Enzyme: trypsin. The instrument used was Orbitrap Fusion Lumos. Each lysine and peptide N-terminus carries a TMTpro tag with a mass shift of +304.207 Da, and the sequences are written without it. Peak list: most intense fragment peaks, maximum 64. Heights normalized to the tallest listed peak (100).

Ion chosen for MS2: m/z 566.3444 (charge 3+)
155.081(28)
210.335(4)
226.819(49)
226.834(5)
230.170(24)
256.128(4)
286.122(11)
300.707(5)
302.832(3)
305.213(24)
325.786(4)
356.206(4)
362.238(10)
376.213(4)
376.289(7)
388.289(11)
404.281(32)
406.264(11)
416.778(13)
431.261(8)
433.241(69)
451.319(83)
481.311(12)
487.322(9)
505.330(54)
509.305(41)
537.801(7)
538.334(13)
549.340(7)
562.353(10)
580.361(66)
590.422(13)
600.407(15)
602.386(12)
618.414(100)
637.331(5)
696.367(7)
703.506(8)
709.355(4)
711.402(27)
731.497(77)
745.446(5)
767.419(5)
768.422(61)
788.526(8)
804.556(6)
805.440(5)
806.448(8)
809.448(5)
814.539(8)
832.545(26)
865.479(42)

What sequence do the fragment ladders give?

The precursor ion (m/z 566.3444, charge 3+) has a neutral mass of 1696.011 Da.

From a start of water plus a proton (19.018), the y ions read from the C-terminal end:
y1 451.319: +432.301 = K(+304.21)
y2 580.361: +129.042 = E
y3 711.402: +131.041 = M
y4 768.422: +57.020 = G
y5 865.479: +97.057 = P
The whole peptide (MH+) lies 831.54 above the last y ion, matching a gap, left open

With a proton (1.007) as the starting point, the b ladder from the N-terminus reads:
b1 404.281: +403.274 = V with the terminal +304.21
b2 505.330: +101.049 = T
b3 618.414: +113.084 = L/I
b4 731.497: +113.083 = L/I
b5 832.545: +101.048 = T

Peptide: VTLLTPGMEK | calculated mass: 1696.009 Da. Note that the steps do not separate L from I.

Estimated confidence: high
Fragment annotation: {"internal PG": 155.081, "internal TPG": 256.128, "internal PGM": 286.122, "cleaved tag": 305.213, "y3^2": 356.206, "a1": 376.289, "b1": 404.281, "y5^2": 433.241, "y1": 451.319, "b2-H2O": 487.322, "b2": 505.330, "y2-H2O": 562.353, "y2": 580.361, "a3": 590.422, "b3-H2O": 600.407, "b3": 618.414, "a4": 703.506, "y3": 711.402, "b4": 731.497, "y4": 768.422, "a5": 804.556, "b5-H2O": 814.539, "b5": 832.545, "y5": 865.479}